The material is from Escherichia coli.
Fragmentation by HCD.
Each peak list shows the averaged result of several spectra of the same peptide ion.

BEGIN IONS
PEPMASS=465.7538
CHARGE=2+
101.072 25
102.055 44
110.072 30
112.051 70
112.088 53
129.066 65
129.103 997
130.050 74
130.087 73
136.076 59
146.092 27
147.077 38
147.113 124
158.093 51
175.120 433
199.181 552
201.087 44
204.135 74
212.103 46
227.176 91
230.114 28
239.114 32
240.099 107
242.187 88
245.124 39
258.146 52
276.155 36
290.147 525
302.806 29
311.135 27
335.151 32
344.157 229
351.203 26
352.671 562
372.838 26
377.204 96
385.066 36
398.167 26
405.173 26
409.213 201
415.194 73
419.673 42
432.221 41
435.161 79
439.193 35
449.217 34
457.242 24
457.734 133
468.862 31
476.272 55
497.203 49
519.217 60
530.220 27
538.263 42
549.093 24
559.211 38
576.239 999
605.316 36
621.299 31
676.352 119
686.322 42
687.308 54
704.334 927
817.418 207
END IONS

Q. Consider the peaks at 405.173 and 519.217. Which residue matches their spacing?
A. The match is asparagine (N): gap 114.044, residue mass 114.043.

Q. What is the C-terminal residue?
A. Arginine, i.e. R.

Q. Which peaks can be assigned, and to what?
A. 175.120: y1 +R; 290.147: y2 +D; 405.173: y3 +D; 519.217: y4 +N; 576.239: y5 +G; 704.334: y6 +K; 352.671: y6^2; 817.418: y7 +L; 409.213: y7^2; 227.176: b2 +IL; 158.093: y1-17; 559.211: y5-17; 686.322: y6-18; 687.308: y6-17; 344.157: y6-17^2; 199.181: a2; 457.242: prec-17^2; 242.187: int LK; 415.194: int KGND; 112.088: R-17 immonium

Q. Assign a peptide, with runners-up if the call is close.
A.
- ILKGNDDR, confident

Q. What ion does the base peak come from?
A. That peak, m/z 576.239, is y5: the last 5 residues (GNDDR), charge 1+.

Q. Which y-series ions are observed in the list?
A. y1, y2, y3, y4, y5, y6 and y7.

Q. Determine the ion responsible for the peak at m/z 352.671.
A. m/z: 352.671 | Ion: y6^2 | Description: the last 6 residues (KGNDDR), charge 2+